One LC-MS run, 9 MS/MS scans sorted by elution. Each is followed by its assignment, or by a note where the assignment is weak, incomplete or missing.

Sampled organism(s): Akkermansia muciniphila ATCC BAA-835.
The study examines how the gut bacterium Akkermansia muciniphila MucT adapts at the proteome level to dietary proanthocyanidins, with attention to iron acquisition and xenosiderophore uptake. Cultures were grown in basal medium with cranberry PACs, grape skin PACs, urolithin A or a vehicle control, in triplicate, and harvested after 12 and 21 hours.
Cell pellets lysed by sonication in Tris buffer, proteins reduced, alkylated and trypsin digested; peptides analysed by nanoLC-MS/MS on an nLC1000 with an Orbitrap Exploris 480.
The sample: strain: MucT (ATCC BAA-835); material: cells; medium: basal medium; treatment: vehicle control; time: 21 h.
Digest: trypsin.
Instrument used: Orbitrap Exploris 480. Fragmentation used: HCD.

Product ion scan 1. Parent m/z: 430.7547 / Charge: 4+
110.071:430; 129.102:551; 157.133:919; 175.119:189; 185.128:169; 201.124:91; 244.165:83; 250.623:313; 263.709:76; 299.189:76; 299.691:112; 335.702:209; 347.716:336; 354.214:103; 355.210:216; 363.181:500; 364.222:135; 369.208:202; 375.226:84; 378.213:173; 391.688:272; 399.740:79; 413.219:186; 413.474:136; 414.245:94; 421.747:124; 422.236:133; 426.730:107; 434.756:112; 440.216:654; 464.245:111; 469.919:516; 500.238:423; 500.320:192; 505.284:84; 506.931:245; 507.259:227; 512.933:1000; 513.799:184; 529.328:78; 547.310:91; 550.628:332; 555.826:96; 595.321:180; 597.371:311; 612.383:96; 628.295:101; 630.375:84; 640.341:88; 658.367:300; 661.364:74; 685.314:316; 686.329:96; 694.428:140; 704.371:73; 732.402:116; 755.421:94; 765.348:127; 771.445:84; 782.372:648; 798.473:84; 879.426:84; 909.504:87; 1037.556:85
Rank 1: KKVVVEDLDPPAGKPK [90%]
Formula: C78H134N20O23; Protein's organism: Akkermansia muciniphila; Precursor neutral mass: 1718.990 Da
Interpreted peaks:
mz,ion
129.102,b2²⁺
347.716,y7²⁺
597.371,y6
500.320,y5
513.799,b9²⁺
694.428,y7
732.402,y14²⁺
1037.556,y10
798.473,b7
505.284,b9-NH3²⁺
244.165,y2
399.740,b7²⁺
299.189,y6²⁺
Likely interfering peptide: ALEKRPFPPGQHGMR [z=4] - y1 175.119, b2 185.128, y3 363.181, y4 500.238, y5 628.295, y7 782.372, y8 879.426

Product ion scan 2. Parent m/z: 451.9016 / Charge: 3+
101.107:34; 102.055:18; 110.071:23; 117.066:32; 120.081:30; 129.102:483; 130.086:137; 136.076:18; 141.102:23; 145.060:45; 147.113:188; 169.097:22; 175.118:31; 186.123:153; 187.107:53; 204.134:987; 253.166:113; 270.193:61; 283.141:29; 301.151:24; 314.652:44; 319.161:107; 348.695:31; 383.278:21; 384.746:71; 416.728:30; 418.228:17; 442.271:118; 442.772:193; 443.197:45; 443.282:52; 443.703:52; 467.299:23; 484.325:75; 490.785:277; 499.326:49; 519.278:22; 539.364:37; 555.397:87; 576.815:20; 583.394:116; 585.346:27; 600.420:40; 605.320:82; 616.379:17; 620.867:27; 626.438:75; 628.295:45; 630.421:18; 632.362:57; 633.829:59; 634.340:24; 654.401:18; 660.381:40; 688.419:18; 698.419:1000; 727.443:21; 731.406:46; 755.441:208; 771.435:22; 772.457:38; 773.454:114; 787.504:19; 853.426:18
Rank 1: SGGGDPDLNPRLR [90%]
Formula: C55H92N20O20; Protein's organism: Akkermansia muciniphila; Precursor neutral mass: 1352.683 Da
Interpreted peaks:
mz,ion
490.785,y8²⁺
605.320,y11²⁺
384.746,y6²⁺
633.829,y12²⁺
145.060,b2
117.066,a2
175.118,y1
576.815,y10²⁺
Likely interfering peptide: LRITVDGK [z=2] - y1 147.113, y2 204.134, b2 270.193, y3 319.161, b3 383.278, y4 418.228, b4 484.325, y5 519.278, b5 583.394, y6 632.362, b6 698.419, b7 755.441

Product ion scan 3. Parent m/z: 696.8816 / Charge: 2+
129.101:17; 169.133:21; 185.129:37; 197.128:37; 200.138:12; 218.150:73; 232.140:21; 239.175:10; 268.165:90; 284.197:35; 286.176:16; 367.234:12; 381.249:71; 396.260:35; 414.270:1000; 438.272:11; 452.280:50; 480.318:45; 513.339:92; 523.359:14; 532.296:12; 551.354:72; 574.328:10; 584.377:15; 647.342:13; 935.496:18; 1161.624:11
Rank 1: VTEKDFVKVDGR [90%]
Formula: C61H101N17O20; Protein's organism: Akkermansia muciniphila; Precursor neutral mass: 1391.749 Da
Interpreted peaks:
mz,ion
232.140,y2
935.496,y8
647.342,y11²⁺
532.296,y9²⁺
1161.624,b10
574.328,y5

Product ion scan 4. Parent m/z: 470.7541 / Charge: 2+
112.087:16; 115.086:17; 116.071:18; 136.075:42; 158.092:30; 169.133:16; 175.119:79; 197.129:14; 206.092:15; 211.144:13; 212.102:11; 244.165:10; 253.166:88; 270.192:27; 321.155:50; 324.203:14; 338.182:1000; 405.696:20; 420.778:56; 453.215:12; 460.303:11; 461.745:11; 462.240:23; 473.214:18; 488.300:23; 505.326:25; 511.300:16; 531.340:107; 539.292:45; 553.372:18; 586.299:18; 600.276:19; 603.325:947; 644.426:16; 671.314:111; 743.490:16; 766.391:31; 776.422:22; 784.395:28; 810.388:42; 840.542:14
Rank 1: LRAFDYR [99%]
Formula: C43H65N13O11; Protein's organism: Akkermansia muciniphila; Precursor neutral mass: 939.494 Da
Interpreted peaks:
mz,ion
338.182,y2
603.325,b5
671.314,y5
253.166,b2-NH3
175.119,y1
321.155,y2-NH3
136.075,Y immonium
810.388,y6-NH3
766.391,b6
158.092,y1-NH3
270.192,b2
462.240,p-NH3²⁺
488.300,b4
405.696,y6-NH3²⁺
600.276,y4
586.299,b5-NH3
112.087,R-NH3 immonium
324.203,b3-NH3
460.303,a4
461.745,p-H2O²⁺

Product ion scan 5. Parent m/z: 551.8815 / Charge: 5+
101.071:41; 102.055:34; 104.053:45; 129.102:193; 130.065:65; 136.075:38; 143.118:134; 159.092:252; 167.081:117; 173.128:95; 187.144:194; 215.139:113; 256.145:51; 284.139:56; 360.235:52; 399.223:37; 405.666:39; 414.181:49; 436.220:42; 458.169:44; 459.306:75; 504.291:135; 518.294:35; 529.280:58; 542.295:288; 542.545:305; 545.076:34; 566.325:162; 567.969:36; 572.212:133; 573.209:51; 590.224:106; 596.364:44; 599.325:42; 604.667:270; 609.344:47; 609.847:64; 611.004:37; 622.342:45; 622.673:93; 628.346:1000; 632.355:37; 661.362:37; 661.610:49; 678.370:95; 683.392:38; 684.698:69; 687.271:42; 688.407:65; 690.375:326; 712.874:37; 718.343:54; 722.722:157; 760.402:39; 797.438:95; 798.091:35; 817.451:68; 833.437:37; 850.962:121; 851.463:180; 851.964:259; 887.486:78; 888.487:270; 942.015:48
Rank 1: QMTDNPWADIERKYPINSHVKGR [99%]
Formula: C120H187N37O36S; Protein's organism: Akkermansia muciniphila; Precursor neutral mass: 2754.371 Da
Interpreted peaks:
mz,ion
628.346,y16³⁺
690.375,y17³⁺
604.667,y15³⁺
159.092,W immonium
566.325,y14³⁺
722.722,y18³⁺
504.291,y9²⁺
572.212,b5-H2O
590.224,b5
797.438,y7
459.306,y4
284.139,PW internal
360.235,y3
256.145,PW-CO internal
942.015,y16²⁺
104.053,M immonium
458.169,b4-H2O
596.364,y5
687.271,b6
101.071,a1
683.392,y6
136.075,Y immonium
399.223,y7²⁺
102.055,E immonium

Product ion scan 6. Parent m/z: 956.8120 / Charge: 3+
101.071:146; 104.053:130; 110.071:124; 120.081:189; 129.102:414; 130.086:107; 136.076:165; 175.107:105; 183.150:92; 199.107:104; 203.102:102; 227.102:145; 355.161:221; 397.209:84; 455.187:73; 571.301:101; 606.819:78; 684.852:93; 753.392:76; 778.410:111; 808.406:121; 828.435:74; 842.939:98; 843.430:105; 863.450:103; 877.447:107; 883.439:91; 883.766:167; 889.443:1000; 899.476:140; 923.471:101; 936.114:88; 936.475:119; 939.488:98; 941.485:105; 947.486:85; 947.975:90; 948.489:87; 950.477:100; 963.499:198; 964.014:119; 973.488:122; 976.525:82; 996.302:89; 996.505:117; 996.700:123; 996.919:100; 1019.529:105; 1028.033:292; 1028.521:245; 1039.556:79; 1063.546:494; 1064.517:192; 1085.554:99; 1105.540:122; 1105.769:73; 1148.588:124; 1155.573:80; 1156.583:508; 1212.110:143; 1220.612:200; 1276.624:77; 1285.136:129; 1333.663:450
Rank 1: TTPEQWAEQLENTKAPWGEIRMPR [99%]
Formula: C126H194N36O39S; Protein's organism: Akkermansia muciniphila; Precursor neutral mass: 2867.414 Da
Interpreted peaks:
mz,ion
889.443,y22³⁺
1156.583,y19²⁺
1063.546,y18²⁺
1333.663,y22²⁺
1028.033,y17²⁺
355.161,PEQ internal
1220.612,y20²⁺
963.499,y16²⁺
101.071,Q immonium
1212.110,y20-NH3²⁺
899.476,y15²⁺
104.053,M immonium
1285.136,y21²⁺
778.410,y13²⁺
175.107,a2
203.102,b2
571.301,y9²⁺
842.939,y14²⁺
606.819,y10²⁺
1276.624,y21-NH3²⁺

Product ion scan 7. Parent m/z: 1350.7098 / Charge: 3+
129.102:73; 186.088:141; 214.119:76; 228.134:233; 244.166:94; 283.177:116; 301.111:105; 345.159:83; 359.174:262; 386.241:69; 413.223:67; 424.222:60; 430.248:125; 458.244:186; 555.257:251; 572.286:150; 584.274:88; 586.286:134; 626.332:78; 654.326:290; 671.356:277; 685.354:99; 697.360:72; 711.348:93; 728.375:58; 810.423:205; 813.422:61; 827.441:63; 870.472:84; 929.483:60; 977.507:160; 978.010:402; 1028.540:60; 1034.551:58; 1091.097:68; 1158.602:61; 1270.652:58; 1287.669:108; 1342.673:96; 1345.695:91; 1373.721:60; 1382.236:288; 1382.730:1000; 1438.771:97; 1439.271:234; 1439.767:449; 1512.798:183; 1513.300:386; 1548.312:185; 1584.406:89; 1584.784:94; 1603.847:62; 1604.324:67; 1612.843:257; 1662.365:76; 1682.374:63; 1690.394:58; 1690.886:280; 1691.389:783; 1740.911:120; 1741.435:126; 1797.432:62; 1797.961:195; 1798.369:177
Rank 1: GGLMVNVGVEAFLPGSQVDIIPPRDLNEYVGKVYEFK [90%]
Formula: C186H289N45O54S; Protein's organism: Akkermansia muciniphila; Precursor neutral mass: 4049.108 Da
Interpreted peaks:
mz,ion
1439.767,y25²⁺ 13C2
654.326,b7-NH3
1382.236,y24²⁺
671.356,b7
359.174,b4
555.257,b6-NH3
1439.271,y25²⁺ 13C
228.134,b3
810.423,b9-NH3
458.244,b5
977.507,y16²⁺
572.286,b6
586.286,y4
430.248,a5
1287.669,b13
685.354,y5
1438.771,y25²⁺
711.348,b8-NH3
870.472,y7
345.159,MVN internal
129.102,y1-H2O
827.441,b9
1373.721,y24-NH3²⁺
728.375,b8
1270.652,b13-NH3
1690.394,y30²⁺

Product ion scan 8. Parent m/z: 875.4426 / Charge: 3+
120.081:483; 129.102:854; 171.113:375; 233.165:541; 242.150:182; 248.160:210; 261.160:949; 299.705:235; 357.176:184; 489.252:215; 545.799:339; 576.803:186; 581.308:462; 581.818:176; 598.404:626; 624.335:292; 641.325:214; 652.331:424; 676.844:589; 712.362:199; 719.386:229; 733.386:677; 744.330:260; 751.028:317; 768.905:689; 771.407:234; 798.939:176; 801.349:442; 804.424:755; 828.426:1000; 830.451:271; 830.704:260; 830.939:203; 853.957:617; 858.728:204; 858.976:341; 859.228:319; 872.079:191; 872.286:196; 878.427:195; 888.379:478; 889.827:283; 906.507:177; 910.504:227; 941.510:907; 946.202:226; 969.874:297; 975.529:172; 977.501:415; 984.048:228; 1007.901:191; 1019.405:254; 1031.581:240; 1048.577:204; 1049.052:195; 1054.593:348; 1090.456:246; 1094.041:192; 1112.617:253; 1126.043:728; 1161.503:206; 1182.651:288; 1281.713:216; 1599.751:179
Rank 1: LFIPGPTEVAPEVLAAMSGPMM(+15.99)GHR [50%]; LFIPGPTEVAPEVLAAMSGPM(+15.99)MGHR [35%]
Protein's organism: Akkermansia muciniphila; Precursor neutral mass: 2623.306 Da
Interpreted peaks (best match):
mz,ion
261.160,b2
1126.043,y22²⁺
233.165,a2
120.081,F immonium
888.379,y8
801.349,y7
751.028,y22³⁺
744.330,y6
1019.405,y9
1090.456,y10
1161.503,y11
1094.041,y22-CH4SO²⁺
1599.751,y15

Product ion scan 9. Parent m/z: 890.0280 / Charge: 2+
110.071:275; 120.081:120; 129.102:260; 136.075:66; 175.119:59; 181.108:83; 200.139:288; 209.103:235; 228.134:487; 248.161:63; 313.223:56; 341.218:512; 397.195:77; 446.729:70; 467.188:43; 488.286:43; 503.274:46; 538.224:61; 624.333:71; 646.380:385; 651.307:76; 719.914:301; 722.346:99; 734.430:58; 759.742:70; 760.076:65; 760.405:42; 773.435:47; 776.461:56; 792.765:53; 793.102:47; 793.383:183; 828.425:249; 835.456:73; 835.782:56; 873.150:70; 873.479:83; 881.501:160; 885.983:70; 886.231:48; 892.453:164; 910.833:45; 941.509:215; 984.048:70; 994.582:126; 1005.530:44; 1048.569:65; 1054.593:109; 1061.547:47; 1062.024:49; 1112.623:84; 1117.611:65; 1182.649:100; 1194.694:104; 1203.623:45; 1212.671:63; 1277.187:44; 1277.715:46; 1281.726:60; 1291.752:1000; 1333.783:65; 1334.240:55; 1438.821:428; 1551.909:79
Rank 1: NLIFPSLLFNKFGLR [90%]
Formula: C87H135N21O19; Protein's organism: Akkermansia muciniphila; Precursor neutral mass: 1778.041 Da
Interpreted peaks:
mz,ion
1291.752,y11
341.218,b3
228.134,b2
1438.821,y12
646.380,y11²⁺
719.914,y12²⁺
200.139,a2
881.501,y7
994.582,y8
120.081,F immonium
1194.694,y10
1551.909,y13
175.119,y1
734.430,y6
776.461,y13²⁺
313.223,a3
488.286,b4
Likely interfering peptide: HAEEALAAVLESIKEGVKESGKVQIIGFGTFATK [z=4] - b2 209.103, y2 248.161, b4 467.188, b5 538.224, y6 624.333, b6 651.307, b7 722.346, b8 793.383, y8 828.425, b9 892.453, y9 941.509, b10 1005.530, y10 1054.593, y11 1182.649, y12 1281.726